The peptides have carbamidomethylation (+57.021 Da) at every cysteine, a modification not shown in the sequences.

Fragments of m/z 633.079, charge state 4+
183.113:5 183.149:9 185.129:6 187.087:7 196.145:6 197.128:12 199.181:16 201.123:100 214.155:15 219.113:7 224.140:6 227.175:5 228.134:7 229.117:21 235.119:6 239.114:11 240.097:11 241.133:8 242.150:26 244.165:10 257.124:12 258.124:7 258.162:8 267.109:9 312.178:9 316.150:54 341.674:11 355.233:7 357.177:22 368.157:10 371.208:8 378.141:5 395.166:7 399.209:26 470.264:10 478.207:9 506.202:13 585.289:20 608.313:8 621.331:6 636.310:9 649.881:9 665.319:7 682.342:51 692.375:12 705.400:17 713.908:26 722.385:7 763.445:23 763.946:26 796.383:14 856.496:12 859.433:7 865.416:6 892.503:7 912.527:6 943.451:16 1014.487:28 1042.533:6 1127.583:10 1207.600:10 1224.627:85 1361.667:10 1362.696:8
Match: SIDIQLIQQEHPIAFNPWSHR
Probability: 99%
Elemental formula: C115H173N33O32
Calculated mass: 2528.2924 Da
Matched intensity: 66%
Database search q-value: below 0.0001
Order not fixed by the main ion series: S1-I2, I4-H11, H20-R21
Explained peaks:
b2 201.123
y10 1224.627
b3 316.150
y5 682.342
y8 1014.487
int IQ 242.150
y3 399.209
int DIQ 357.177
int ID 229.117
y4 585.289
y7 943.451
int LI-28 199.181
int IQ-28 214.155
y6 796.383
int QQ 257.124
int EH-28 239.114
y5^2+ 341.674
int IDIQ 470.264
y10-17 1207.600
y9 1127.583
int EH 267.109
y2 312.178
int IQL 355.233
int QEH 395.166
int AF 219.113
y5-17 665.319
int IA 185.129
int HP 235.119
y14-17^2+ 865.416
y17-17^2+ 1042.533
b2-18 183.113
int LI 227.175

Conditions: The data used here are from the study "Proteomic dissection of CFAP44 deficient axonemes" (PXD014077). Source organism: Leishmania mexicana MHOM/GT/2001/U1103. Conditions of this sample: strain: MHOM/GT/2001/U1103 Cas9 T7; material: flagellar skeletons (axonemes) of promastigotes; genotype: parental (Cas9 T7); extract: detergent- and salt-insoluble flagellar skeleton fraction. Protease for the digest: trypsin. The peptide ions were fragmented by HCD; the mass spectrometer was Q Exactive.